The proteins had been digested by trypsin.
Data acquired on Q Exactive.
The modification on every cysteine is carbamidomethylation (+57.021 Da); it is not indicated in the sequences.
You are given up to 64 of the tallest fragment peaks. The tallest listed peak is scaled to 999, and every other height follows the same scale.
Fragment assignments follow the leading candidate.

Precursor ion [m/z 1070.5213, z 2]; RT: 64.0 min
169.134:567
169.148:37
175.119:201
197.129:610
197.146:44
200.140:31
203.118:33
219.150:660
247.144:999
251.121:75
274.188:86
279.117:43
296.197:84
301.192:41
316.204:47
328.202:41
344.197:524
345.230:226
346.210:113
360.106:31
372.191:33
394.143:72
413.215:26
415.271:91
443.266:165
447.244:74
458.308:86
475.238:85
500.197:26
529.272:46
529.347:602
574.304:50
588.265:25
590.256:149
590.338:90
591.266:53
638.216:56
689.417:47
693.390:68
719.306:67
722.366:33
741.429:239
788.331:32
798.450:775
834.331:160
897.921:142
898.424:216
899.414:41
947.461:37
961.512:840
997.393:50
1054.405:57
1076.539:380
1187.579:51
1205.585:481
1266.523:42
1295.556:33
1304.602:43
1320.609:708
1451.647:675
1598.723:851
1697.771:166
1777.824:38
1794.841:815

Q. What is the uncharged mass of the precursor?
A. The calculation (m/z − 1.00728) × 2 returns 2139.028 Da.

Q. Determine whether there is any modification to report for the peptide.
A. No reportable modification.

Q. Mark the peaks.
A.
175.119: y(1) +R
274.188: y(2) +V
345.230: y(3) +A
458.308: y(4) +I
529.347: y(5) +A
741.429: y(7) +PD
798.450: y(8) +G
961.512: y(9) +Y
1076.539: y(10) +D
1205.585: y(11) +E
1320.609: y(12) +D
1451.647: y(13) +M
1598.723: y(14) +F
1697.771: y(15) +V
1794.841: y(16) +P
897.921: y(16)²⁺
947.461: y(17)²⁺ +V
247.144: b(2) +VF
346.210: b(3) +V
443.266: b(4) +P
1187.579: y(11)-H2O
328.202: b(3)-H2O
1777.824: b(16)-H2O
219.150: a(2)
415.271: a(4)
169.134: int. VP-CO
197.129: int. VP
251.121: int. FM-CO
279.117: int. FM
296.197: int. VPV
344.197: int. FVP
360.106: int. DED
394.143: int. FMD
475.238: int. PVFM
719.306: int. PVFMDE
898.424: y(16)²⁺ isotope

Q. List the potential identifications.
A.
- VFVPVFMDEDYGPDAIAVR: 0.99

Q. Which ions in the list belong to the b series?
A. b2, b3 and b4.

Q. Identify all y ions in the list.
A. y1, y2, y3, y4, y5, y7, y8, y9, y10, y11, y12, y13, y14, y15, y16 and y17.

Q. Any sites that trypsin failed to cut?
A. Count: 0.

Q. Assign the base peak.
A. The peak at m/z 247.144 is b(2): the first 2 residues (VF), charge 1+.